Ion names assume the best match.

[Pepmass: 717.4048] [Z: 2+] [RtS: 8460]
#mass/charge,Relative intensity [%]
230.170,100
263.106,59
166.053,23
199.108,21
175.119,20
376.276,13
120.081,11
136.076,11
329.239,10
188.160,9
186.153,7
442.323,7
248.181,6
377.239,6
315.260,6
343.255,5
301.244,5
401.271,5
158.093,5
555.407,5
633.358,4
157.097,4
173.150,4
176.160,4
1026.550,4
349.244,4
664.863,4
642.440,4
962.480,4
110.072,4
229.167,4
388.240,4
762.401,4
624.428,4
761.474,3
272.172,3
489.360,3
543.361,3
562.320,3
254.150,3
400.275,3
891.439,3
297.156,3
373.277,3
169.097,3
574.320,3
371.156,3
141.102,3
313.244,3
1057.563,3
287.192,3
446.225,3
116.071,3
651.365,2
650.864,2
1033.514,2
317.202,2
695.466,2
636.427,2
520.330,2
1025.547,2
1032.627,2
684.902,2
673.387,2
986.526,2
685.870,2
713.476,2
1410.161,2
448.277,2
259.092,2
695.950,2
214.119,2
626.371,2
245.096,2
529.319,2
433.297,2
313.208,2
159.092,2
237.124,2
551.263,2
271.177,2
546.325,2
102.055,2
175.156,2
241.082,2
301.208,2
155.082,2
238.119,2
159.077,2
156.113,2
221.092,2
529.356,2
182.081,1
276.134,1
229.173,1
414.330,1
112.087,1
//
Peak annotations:
175.119 y_1 +R
543.361 y_5
986.526 y_10
1057.563 y_11 +A
377.239 b_1 +[+229.1629]-F
448.277 b_2 +A
562.320 b_4 +GG
633.358 b_5 +A
762.401 b_6 +E
891.439 b_7 +E
962.480 b_8 +A
1033.514 b_9 +A
158.093 y_1-NH3
271.177 y_2-NH3
349.244 a_1
102.055 immonium E
112.087 immonium R-NH3
120.081 immonium F
230.170 tag ion
Suggested sequence: [+229.1629]-FAGGAEEAALLR
Estimated probability: 90%
Mass error: +5.1 ppm; Explained intensity: 34%; Backbone bonds with an ion: 9 of 11; Protein match: Glutathione synthetase (GSHS1, R1EH81); Neutral mass: 1432.795 Da; Stretches of unproven order: none
Probable second peptide in the scan: [+229.1629]-GTWVGALSGK[+229.1629]/2 at m/z 717.43, with y_1 376.276, b_2 388.240, y_2 433.297, y_3 520.330, b_3 574.320, b_4 673.387, y_6 761.474

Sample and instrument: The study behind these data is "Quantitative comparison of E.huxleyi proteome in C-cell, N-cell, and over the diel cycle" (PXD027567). The analysed material came from Emiliania huxleyi. The proteins were cleaved with trypsin. MS2 spectra: HCD, acquired on Q Exactive HF.